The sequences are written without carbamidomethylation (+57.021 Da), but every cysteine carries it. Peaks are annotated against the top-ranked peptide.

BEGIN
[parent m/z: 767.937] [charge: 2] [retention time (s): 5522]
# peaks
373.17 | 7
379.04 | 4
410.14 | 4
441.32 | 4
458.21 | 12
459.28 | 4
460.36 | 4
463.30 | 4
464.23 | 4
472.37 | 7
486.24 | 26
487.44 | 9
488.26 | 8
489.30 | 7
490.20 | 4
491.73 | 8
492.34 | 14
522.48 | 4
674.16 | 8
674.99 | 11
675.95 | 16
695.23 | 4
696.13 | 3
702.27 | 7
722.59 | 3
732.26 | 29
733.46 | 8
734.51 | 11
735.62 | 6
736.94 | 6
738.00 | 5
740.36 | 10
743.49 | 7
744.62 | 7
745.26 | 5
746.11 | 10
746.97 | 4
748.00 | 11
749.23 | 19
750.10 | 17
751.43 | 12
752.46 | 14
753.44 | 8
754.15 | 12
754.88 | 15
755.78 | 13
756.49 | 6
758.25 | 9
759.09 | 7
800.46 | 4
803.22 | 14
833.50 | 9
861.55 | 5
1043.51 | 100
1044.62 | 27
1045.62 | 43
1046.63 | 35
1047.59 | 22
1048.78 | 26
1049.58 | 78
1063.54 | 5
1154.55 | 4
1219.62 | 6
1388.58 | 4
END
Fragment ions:
| m/z | ion |
|---|---|
| 1049.58 | y9 |
| 1219.62 | y11 |
| 675.95 | y12^2+ |
| 373.17 | b4 |
| 486.24 | b5 |
| 1154.55 | b11 |
| 460.36 | y4-H2O |
| 458.21 | a5 |
Rank 1: AIMGLPLTPYPVEK[Label:13C(6)] (confidence 0.99)
Monoisotopic mass: 1533.8572 Da
Explained intensity: 19%
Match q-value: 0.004
From protein: Multifunctional protein URA2 (URA2, P07259)
Taxon: Saccharomyces cerevisiae
Residues the ladder does not order: A1-I2, P6-P11, V12-K14

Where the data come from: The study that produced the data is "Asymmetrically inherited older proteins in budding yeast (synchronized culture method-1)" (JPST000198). Organism: Saccharomyces cerevisiae. Experimental condition: material: daughter cells; treatment: alpha-factor synchronization; time: one cell cycle after G1 release; fraction: fraction 12. For digestion, trypsin was used. Instrument | LTQ Orbitrap. Fragments were measured at unit resolution, so match them within 0.5 m/z.